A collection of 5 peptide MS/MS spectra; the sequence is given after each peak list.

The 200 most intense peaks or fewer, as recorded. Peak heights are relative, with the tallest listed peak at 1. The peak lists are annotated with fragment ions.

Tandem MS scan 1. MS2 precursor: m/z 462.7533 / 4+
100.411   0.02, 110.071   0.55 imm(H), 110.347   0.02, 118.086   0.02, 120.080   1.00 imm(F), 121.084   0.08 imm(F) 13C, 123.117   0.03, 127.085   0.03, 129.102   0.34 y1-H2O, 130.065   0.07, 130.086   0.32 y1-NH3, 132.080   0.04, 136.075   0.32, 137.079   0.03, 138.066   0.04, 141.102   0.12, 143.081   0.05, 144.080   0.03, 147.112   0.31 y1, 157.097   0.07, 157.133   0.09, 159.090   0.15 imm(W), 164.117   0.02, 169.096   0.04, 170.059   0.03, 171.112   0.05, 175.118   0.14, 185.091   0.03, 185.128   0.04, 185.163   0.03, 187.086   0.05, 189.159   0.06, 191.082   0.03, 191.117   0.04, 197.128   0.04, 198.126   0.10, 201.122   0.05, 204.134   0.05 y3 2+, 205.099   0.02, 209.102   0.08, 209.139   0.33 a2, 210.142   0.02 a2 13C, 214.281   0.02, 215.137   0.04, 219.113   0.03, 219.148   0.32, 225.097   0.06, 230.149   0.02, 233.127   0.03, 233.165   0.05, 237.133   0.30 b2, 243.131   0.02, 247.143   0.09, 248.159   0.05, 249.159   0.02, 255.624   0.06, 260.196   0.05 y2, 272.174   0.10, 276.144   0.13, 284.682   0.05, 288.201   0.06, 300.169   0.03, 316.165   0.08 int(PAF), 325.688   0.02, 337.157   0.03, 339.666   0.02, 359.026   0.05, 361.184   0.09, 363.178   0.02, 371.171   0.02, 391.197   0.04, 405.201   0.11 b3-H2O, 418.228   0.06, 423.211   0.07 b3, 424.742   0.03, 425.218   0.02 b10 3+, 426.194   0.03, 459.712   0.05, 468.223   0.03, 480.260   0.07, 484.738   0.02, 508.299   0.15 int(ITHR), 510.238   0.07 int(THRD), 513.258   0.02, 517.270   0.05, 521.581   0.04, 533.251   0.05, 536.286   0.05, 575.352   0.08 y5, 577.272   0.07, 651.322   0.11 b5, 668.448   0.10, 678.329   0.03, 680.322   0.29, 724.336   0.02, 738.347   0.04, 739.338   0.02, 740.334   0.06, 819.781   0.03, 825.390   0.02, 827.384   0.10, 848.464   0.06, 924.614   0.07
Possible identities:
- HVWLDITHRDPAFIK [0.99]
Elemental formula: C87H130N24O21
Calculated monoisotopic mass: 1846.9842 Da
Precursor mass error: -0.1 ppm
Matched intensity: 47%
Bond coverage: 7 of 14
Order taken from the database: H1-V2, L4-D5, I6-D10, P11-A12

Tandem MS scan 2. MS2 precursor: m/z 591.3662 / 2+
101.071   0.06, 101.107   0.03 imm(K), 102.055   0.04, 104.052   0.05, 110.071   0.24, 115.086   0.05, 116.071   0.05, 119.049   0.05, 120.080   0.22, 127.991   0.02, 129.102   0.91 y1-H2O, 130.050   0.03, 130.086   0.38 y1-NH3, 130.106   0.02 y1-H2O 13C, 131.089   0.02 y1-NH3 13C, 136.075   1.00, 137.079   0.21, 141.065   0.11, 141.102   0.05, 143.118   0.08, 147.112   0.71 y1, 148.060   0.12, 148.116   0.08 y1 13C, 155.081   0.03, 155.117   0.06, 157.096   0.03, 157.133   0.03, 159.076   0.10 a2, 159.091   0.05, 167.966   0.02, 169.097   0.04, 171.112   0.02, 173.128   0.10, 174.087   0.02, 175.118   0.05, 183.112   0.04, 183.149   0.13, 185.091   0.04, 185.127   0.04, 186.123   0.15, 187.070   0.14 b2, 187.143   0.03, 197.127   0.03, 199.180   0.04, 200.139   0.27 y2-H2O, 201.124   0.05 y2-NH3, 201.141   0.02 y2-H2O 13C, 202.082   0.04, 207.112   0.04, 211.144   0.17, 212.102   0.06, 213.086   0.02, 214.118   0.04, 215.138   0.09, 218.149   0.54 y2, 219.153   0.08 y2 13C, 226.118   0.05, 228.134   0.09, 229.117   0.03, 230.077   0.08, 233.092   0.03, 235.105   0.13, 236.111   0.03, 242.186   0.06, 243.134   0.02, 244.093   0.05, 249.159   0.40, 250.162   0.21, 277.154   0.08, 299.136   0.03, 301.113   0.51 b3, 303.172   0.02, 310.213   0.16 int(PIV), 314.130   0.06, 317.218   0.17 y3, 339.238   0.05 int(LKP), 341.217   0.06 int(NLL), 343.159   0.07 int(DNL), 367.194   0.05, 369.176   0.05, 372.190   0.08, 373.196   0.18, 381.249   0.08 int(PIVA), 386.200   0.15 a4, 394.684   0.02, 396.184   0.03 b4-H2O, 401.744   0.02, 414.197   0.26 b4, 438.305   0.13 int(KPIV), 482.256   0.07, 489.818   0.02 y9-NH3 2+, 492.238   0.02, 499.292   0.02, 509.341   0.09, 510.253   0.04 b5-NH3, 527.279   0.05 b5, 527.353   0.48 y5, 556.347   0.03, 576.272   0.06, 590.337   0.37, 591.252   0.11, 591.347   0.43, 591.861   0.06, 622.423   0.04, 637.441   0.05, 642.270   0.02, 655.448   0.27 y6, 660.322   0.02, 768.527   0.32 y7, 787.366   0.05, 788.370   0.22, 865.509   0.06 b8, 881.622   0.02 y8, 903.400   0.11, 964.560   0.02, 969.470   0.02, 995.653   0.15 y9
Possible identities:
- ADNLLKPIVAK [0.99]
Elemental formula: C54H96N14O15
Calculated monoisotopic mass: 1180.7180 Da
Precursor mass error: -0.1 ppm
Matched intensity: 46%
Bond coverage: 8 of 10
Order taken from the database: A1-D2, P7-I8

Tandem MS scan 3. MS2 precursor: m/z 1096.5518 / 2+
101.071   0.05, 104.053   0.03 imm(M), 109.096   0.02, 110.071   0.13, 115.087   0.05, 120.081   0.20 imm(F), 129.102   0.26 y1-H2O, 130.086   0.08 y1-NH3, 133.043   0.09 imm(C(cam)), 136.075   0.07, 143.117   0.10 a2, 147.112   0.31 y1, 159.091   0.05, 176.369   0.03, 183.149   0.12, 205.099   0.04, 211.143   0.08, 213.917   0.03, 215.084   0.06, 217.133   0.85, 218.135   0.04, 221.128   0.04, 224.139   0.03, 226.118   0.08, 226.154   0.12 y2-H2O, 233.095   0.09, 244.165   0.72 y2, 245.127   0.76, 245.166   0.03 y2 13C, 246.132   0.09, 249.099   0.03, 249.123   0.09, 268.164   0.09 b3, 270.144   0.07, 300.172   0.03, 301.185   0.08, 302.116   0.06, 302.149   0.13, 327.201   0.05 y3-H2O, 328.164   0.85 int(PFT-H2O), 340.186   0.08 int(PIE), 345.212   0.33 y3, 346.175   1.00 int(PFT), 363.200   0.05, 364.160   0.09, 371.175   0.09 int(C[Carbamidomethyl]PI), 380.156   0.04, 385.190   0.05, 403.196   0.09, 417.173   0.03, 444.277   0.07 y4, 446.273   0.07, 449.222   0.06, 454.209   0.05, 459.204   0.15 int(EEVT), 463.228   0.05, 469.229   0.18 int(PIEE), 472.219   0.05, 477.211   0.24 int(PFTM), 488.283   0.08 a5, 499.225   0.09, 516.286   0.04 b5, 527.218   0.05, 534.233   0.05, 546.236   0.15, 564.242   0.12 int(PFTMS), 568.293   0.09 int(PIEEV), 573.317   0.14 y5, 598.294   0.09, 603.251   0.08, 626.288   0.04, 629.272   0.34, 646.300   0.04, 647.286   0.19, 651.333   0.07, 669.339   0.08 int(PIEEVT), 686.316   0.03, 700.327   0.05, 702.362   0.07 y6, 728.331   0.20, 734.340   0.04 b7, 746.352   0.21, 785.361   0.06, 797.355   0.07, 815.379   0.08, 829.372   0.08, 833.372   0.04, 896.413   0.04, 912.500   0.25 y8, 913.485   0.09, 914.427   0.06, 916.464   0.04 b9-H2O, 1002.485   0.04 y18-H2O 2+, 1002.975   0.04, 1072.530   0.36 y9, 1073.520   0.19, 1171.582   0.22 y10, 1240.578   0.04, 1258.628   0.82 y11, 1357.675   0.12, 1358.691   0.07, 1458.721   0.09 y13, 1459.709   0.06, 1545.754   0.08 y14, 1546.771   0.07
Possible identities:
- GIPFTMSTVSVC[Carbamidomethyl]PIEEVTPK [0.99]
Elemental formula: C97H158N22O31S2
Calculated monoisotopic mass: 2191.0905 Da
Precursor mass error: -0.7 ppm
Matched intensity: 54%
Bond coverage: 14 of 19
Order taken from the database: G1-P3, F4-T5, T8-V9, P13-I14

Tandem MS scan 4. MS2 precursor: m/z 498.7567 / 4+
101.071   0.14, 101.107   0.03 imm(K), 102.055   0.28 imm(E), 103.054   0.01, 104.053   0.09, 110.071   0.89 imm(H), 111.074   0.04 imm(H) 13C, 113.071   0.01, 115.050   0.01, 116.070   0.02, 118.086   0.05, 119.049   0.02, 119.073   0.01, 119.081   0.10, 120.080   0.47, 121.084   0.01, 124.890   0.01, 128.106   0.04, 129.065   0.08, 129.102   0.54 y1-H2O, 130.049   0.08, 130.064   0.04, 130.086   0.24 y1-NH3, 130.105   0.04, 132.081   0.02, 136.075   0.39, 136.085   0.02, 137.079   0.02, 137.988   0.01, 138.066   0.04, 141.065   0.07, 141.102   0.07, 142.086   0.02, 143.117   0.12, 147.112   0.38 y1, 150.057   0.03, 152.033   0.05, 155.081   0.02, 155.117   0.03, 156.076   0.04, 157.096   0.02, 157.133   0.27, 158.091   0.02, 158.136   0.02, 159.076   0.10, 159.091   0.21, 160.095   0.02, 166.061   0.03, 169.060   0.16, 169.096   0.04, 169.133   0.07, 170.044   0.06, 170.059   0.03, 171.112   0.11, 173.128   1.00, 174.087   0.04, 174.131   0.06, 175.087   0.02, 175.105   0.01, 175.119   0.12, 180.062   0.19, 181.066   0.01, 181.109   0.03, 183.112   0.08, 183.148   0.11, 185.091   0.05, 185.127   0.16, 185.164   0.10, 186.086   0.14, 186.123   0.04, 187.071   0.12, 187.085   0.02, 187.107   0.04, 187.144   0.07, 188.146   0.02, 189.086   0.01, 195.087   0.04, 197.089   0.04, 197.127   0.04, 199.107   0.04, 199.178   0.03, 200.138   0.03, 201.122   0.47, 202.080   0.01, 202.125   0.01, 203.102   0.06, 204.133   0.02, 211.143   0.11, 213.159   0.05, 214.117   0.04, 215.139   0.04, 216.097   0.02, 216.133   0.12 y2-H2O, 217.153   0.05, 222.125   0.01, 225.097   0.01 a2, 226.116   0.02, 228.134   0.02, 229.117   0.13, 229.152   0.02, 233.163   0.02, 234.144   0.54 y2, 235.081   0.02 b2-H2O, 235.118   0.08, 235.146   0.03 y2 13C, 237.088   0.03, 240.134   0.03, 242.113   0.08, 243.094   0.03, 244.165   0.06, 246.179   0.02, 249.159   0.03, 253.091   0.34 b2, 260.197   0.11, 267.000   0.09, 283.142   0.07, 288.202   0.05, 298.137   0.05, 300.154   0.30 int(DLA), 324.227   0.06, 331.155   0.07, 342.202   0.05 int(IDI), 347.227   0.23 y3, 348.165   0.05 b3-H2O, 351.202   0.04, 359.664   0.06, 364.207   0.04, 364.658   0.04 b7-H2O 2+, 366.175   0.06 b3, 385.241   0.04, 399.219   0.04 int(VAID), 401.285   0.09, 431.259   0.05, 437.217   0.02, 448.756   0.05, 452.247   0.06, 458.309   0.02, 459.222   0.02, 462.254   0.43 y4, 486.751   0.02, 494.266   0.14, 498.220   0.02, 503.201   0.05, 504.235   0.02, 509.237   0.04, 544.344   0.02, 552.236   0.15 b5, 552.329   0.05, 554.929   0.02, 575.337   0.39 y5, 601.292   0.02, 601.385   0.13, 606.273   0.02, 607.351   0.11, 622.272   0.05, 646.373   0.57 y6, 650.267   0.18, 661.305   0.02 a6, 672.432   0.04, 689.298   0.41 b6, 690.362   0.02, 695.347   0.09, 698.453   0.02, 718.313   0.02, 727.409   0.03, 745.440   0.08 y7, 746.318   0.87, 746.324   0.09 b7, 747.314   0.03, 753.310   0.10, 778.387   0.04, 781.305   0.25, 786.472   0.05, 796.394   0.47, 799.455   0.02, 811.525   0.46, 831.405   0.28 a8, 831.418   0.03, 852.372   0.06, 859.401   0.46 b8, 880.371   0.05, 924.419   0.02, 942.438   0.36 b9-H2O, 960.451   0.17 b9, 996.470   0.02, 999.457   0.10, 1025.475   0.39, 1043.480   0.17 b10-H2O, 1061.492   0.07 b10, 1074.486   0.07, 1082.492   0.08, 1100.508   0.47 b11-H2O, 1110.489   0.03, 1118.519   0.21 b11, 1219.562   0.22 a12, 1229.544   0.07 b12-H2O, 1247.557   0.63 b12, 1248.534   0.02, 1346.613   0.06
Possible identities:
- HDLADHGITTGEVAIDISK [0.99]
Elemental formula: C85H138N24O31
Calculated monoisotopic mass: 1990.9960 Da
Precursor mass error: +0.9 ppm
Matched intensity: 43%
Bond coverage: 16 of 18
Order taken from the database: H1-D2, A4-D5

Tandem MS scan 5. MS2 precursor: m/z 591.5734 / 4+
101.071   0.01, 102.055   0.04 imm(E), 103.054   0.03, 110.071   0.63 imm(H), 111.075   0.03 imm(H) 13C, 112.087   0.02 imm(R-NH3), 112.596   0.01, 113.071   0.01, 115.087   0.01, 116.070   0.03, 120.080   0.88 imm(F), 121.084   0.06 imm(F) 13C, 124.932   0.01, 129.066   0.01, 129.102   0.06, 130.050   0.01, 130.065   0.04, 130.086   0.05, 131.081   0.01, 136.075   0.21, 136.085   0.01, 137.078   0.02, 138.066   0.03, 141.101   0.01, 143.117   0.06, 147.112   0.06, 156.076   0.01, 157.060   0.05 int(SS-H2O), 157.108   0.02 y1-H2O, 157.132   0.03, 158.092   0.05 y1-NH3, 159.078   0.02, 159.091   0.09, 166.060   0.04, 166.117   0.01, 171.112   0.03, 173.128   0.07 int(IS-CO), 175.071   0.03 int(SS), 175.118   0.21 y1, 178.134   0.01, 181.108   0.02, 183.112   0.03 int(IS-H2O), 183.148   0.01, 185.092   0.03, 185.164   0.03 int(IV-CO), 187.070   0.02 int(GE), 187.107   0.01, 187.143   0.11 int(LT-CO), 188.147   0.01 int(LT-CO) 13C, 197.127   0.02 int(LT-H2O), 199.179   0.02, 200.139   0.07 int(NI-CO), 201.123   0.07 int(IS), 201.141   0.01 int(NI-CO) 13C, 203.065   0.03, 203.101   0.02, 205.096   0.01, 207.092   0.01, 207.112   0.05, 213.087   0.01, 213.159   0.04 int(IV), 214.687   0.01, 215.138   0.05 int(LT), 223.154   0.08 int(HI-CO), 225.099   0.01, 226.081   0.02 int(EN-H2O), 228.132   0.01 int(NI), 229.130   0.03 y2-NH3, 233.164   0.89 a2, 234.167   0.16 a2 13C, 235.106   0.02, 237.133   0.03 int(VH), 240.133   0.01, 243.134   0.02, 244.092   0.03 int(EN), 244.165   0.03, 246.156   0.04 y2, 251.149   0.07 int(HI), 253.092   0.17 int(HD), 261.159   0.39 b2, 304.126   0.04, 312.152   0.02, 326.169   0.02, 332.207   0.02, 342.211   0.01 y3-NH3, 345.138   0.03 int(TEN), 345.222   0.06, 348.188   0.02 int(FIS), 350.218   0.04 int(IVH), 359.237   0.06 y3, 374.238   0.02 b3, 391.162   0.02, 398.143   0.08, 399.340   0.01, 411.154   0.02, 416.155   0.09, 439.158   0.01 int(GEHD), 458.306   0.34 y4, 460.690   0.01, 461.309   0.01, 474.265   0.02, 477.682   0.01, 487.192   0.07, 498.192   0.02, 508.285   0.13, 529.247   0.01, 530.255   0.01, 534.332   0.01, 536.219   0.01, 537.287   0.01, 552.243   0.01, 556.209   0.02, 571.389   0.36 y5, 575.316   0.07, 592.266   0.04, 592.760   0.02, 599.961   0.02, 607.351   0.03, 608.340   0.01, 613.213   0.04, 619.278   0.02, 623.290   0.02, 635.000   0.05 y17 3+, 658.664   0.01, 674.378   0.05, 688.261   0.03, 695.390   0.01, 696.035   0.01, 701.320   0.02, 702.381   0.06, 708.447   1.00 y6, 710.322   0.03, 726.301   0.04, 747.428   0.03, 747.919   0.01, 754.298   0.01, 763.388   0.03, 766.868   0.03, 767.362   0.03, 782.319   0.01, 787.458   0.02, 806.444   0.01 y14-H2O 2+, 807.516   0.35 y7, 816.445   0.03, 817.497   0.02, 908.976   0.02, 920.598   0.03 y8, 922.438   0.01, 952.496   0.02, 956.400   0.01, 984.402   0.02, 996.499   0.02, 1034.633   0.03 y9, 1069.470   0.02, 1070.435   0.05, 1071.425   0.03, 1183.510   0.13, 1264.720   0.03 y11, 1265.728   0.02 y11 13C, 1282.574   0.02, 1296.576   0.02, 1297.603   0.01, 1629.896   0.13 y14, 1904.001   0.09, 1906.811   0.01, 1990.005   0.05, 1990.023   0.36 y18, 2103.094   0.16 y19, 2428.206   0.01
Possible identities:
- IFISSGEHDLTENIVHIVLAR [0.99]
Elemental formula: C106H171N29O32
Calculated monoisotopic mass: 2362.2645 Da
Precursor mass error: -0.0 ppm
Matched intensity: 70%
Bond coverage: 14 of 20
Order taken from the database: I1-F2, S5-E7, H8-L10, T11-E12

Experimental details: Peptides were generated by digestion with trypsin. Instrument: Q Exactive. Multiply charged fragments may be listed at their singly charged m/z, since the data were charge-deconvoluted.